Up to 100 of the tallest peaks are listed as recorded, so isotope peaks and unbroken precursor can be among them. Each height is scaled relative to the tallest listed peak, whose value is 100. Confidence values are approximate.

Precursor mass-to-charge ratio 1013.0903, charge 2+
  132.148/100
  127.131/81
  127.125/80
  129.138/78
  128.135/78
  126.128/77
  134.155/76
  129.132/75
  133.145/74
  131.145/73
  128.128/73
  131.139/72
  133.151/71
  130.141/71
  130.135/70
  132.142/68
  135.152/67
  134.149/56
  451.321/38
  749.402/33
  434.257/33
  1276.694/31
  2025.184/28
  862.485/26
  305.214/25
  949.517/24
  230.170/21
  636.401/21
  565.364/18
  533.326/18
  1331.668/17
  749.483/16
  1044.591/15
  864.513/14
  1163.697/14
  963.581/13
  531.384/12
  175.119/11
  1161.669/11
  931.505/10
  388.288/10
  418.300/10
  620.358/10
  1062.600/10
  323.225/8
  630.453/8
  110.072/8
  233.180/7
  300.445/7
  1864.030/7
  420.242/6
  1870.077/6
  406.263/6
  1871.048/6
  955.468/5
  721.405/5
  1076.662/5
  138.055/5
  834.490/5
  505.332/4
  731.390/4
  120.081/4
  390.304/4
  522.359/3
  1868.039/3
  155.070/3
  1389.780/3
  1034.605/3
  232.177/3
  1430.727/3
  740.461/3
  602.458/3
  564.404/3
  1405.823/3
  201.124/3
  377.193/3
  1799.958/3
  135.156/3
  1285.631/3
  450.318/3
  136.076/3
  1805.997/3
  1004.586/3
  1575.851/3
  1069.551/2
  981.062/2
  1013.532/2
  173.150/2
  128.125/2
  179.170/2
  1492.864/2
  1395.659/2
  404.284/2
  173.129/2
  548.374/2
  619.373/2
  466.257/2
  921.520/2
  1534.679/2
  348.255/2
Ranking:
1. (tmtpro)-EVSEISIVDIANK(tmtpro): near certain, 99%
Molecular formula: C77[13C]14H155N17[15N]4O29; Theoretical neutral mass: 2024.1651 Da; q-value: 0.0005; Taxon: Homo sapiens; Neutral mass: 2024.166 Da; Order taken from the database: none
Explained peaks:
132.15  reporter ion
127.13  reporter ion
127.13  reporter ion
129.14  reporter ion
128.14  reporter ion
126.13  reporter ion
134.16  reporter ion
129.13  reporter ion
133.15  reporter ion
131.15  reporter ion
128.13  reporter ion
131.14  reporter ion
133.15  reporter ion
130.14  reporter ion
130.14  reporter ion
132.14  reporter ion
135.15  reporter ion
134.15  reporter ion
451.32  y1
749.40  b4
434.26  b1
1276.69  b9
2025.18  precursor
862.49  b5
305.21  tag ion
949.52  b6
636.40  y3
565.36  y2
533.33  b2
749.48  y4
1044.59  b7-H2O
864.51  y5
1163.70  y8
963.58  y6
1161.67  b8
931.51  b6-H2O
620.36  b3
1062.60  b7
406.26  a1
721.41  a4
1076.66  y7
834.49  a5
505.33  a2
731.39  b4-H2O
1389.78  b10
1034.61  a7
1405.82  y10
201.12  internal IS
135.16  reporter ion
1004.59  precursor-NH3(2+)
128.13  reporter ion
1492.86  y11
173.13  internal IS-CO
619.37  y3-NH3
921.52  a6

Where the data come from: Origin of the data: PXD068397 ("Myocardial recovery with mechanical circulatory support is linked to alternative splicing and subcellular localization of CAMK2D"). This sample is of Homo sapiens origin. The enzyme used for digestion was trypsin. Measurements were performed with Q Exactive HF-X as the instrument. Charge deconvolution was applied to those fragments whose charge was readable.